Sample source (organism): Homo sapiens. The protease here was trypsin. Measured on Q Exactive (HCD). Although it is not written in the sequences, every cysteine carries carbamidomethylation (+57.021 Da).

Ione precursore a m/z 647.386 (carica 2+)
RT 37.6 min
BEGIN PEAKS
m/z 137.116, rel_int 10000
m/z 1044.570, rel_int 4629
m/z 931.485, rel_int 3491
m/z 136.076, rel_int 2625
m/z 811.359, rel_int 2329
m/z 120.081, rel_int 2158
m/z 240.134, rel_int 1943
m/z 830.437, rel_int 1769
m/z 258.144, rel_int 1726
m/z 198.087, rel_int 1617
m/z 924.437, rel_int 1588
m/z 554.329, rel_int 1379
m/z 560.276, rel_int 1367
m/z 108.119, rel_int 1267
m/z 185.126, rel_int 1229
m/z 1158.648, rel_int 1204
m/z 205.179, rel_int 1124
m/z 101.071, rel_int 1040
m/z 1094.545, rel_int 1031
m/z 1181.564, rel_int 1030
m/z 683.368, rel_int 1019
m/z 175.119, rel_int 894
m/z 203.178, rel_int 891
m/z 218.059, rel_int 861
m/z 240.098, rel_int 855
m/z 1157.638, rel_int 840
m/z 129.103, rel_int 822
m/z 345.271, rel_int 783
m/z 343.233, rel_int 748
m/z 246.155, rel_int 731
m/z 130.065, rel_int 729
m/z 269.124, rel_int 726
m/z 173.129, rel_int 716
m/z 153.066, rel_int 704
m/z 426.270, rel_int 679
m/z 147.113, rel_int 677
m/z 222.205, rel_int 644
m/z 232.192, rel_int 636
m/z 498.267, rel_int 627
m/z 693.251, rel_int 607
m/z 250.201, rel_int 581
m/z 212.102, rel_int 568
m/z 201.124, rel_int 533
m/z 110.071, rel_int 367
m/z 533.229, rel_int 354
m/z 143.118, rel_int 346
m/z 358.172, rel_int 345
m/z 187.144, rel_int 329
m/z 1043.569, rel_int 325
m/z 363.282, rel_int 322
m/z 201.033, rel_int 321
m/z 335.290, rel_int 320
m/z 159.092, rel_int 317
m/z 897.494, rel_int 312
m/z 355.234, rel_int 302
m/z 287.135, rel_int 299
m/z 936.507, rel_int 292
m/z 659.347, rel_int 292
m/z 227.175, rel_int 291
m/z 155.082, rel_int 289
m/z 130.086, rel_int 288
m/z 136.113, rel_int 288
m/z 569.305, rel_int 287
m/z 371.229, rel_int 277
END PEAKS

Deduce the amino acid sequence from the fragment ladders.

The precursor at m/z 647.386, charge 2+, has a neutral mass of 1292.757 Da.

y ladder from the C-terminus, baseline water + proton = 19.018:
y1 185.126: +166.108 = R(+10.01)
y3 355.234: +170.108 = possibly A + V, or G + L/I (order not shown)
y4 426.270: +71.036 = A
y5 554.329: +128.059 = Q
y6 683.368: +129.039 = E
y7 830.437: +147.069 = F
y8 931.485: +101.048 = T
y9 1044.570: +113.085 = L/I
y10 1157.638: +113.068 = L/I
Going from the last y ion to the whole peptide (MH+): 136.13 = K(+8.01)

b ladder (N-terminus first), start = proton (1.007):
b(n) 250.201: +249.194 = unidentified residues
b(n) 363.282: +113.081 = L/I

What the steps support is K[Label:13C(6)15N(2)]LLTFEQA[gap 170.108]R[Label:13C(6)15N(4)]; they leave the rest open. L = Leu or Ile.

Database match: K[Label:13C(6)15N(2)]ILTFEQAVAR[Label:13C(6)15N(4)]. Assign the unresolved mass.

Gap 170.108 -> VA (170.106)
Whole peptide: calculated 1292.757 Da, measured 1292.757.

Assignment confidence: near certain
Ion assignments: 185.126 is y1+ +R[Label:13C(6)15N(4)], 355.234 is y3+ +VA, 426.270 is y4+ +A, 554.329 is y5+ +Q, 683.368 is y6+ +E, 830.437 is y7+ +F, 931.485 is y8+ +T, 1044.570 is y9+ +L, 1157.638 is y10+ +I, 250.201 is b2+ +K[Label:13C(6)15N(2)]I, 363.282 is b3+ +L, 232.192 is b2-H2O+, 345.271 is b3-H2O+, 222.205 is a2+, 335.290 is a3+, 101.071 is immonium Q, 120.081 is immonium F, 1158.648 is y10+ isotope